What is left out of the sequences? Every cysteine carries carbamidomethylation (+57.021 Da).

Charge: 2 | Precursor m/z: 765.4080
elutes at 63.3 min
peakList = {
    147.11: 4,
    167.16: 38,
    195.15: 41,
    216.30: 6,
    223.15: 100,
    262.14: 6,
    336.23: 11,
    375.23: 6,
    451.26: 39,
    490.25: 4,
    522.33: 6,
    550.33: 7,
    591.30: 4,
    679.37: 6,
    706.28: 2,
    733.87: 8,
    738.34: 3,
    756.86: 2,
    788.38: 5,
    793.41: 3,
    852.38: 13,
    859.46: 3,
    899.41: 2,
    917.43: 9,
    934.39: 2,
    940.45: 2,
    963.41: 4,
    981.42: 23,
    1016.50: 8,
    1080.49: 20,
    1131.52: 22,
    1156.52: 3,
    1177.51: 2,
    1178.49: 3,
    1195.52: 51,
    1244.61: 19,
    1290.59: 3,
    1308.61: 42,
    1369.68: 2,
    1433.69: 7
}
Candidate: TEVDLIGATTPEGVK, probability 60%; SSHRRIMSESVLK, probability 10%
The evidence is split between these peptides.
Observed mass: 1528.801 Da
Peak identities (top candidate):
147.11	y(1)
859.46	y(9)

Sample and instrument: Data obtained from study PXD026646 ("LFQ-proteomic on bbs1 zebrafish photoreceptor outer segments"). The biological material was derived from Danio rerio. Recorded for this sample: material: photoreceptor outer segments (retina); genotype: wild type sibling; time: adult, 5 months; extract: sucrose gradient enriched outer segments. Proteolysis: trypsin. Run on Q Exactive HF, fragmented with HCD.